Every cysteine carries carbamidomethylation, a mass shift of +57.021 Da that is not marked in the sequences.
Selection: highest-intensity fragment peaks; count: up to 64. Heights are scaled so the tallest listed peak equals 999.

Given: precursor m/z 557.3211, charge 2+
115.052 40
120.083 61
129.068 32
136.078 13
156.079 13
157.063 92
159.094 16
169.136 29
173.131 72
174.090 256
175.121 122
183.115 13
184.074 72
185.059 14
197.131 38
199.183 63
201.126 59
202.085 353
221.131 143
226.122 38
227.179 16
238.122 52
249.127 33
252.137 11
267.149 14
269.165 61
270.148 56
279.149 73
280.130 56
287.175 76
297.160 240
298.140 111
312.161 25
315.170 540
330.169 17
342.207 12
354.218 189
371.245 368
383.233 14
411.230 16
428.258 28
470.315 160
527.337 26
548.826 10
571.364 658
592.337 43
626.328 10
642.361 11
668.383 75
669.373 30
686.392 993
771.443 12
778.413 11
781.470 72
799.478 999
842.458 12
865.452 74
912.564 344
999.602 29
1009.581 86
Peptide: NSLLDTVPVR, secure
PTMs: none
Molecular formula: C48H84N14O16
Mass error: +7.8 ppm
Explained intensity: 84%
Bonds covered: 8 of 9
Source protein: Phospholipid transfer protein (PLTP, P55058)
Observed mass: 1112.628 Da
Order not fixed by the main ion series: P8-V9
Ions assigned:
y1+	175.121
y3+	371.245
y4+	470.315
y5+	571.364
y6+	686.392
y7+	799.478
y8+	912.564
y9+	999.602
b2+	202.085
b3+	315.170
b4+	428.258
y3-NH3+	354.218
y6-H2O+	668.383
y7-H2O+	781.470
b2-H2O+	184.074
b2-NH3+	185.059
b3-H2O+	297.160
b3-NH3+	298.140
b4-NH3+	411.230
b6-H2O+	626.328
a2+	174.090
a3+	287.175
int. VP-CO	169.136
int. SL-CO	173.131
int. SL-H2O	183.115
int. VP	197.131
int. LL-CO	199.183
int. SL	201.126
int. LL	227.179
int. LDT-H2O	312.161
int. LDT	330.169
int. LLD	342.207

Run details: The material is from Homo sapiens. Fragmentation mode: HCD.